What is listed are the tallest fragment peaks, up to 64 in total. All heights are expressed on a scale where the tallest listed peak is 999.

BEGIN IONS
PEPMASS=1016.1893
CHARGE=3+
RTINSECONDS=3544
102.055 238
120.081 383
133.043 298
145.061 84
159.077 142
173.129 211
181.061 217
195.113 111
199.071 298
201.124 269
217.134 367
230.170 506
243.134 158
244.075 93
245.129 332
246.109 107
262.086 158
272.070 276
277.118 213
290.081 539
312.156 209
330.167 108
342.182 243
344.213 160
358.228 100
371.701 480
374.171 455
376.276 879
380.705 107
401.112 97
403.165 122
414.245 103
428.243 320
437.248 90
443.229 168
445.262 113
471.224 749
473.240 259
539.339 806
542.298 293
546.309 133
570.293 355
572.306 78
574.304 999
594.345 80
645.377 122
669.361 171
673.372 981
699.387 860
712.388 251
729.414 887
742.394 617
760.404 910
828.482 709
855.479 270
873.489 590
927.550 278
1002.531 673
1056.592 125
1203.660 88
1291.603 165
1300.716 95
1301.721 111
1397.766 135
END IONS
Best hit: [TMT6plex]-NTEVSLEC[Carbamidomethyl]ELSGTPPFEVVW[Trp->Kynurenin]YK[TMT6plex] (highly likely)
Matched intensity: 89%; Bond coverage: 17 of 21; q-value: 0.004; Source protein: Titin (Ttn, A2ASS6); Protein's organism: Mus musculus
Peaks accounted for: y1+ (376.276) | y2+ (539.339) | y3+ (729.414) | y4+ (828.482) | y5+ (927.550) | y6+ (1056.592) | y7+ (1203.660) | y8+ (1300.716) | y9+ (1397.766) | y9++ (699.387) | b1+ (344.213) | b2+ (445.262) | b3+ (574.304) | b4+ (673.372) | b5+ (760.404) | b6+ (873.489) | b7+ (1002.531) | b9+ (1291.603) | y3-NH3+ (712.388) | b5-H2O+ (742.394) | b6-H2O+ (855.479) | a3+ (546.309) | a4+ (645.377) | int SG (145.061) | int GT (159.077) | int SL-CO (173.129) | int PP (195.113) | int SL (201.124) | int PF-CO (217.134) | int LE (243.134) | int PF (245.129) | int SGT (246.109) | int EC[Carbamidomethyl]-CO (262.086) | int EC[Carbamidomethyl]-H2O (272.070) | int FE (277.118) | int EC[Carbamidomethyl] (290.081) | int TEV-H2O (312.156) | int TEV (330.167) | int PPF (342.182) | int PFE (374.171) | int LEC[Carbamidomethyl] (403.165) | int TPPF (443.229) | int PPFE (471.224) | int PFEV (473.240) | int PPFEV (570.293) | int PFEVV (572.306) | int PPFEVV (669.361) | E immonium (102.055) | F immonium (120.081) | C(cam) immonium (133.043) | cleaved tag (230.170) | y8+ M+1 (1301.721)

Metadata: Taxonomy: Mus musculus. Sample conditions: strain: C57BL/6 background; material: tibialis anterior muscle; health: mixed: healthy and Duchenne muscular dystrophy models; multiplexed genotypes: wild type, mdx, mdx52 (3 mice each); fraction: IEF fraction 25. Peptides were generated by digestion with trypsin. The measurements used Q Exactive as the mass spectrometer and HCD for fragmentation.